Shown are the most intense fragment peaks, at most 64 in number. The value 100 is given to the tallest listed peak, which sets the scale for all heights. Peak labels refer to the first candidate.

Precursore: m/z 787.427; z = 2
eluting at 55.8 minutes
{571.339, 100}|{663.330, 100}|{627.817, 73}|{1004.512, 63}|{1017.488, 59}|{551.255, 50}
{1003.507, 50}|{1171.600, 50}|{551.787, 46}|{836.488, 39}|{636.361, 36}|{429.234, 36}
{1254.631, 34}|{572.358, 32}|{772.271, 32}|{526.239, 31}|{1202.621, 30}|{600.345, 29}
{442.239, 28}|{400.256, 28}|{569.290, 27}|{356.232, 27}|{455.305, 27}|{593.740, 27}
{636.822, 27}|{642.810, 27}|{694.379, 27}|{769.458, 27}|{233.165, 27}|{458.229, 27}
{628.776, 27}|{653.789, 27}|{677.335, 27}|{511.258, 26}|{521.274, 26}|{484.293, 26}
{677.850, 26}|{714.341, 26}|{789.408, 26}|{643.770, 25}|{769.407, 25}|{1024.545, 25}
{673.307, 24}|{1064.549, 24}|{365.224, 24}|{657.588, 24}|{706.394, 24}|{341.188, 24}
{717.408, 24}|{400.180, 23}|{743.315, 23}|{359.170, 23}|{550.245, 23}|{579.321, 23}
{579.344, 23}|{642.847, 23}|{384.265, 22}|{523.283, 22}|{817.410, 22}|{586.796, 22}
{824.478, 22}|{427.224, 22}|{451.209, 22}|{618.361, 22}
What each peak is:
- b(5), 550.245
- y(6), 571.339
- b(6), 663.330
- y(9), 824.478
- b(10), 1003.507
- b(10) isotope, 1004.512
- b(12), 1171.600
- b(13)-H2O, 1254.631
Proposed peptide: AYTDVLSGPVPATLLG [medium]

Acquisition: Taxon: Caulobacter vibrioides NA1000. Peptides were produced with trypsin as the protease. MS used: timsTOF Pro.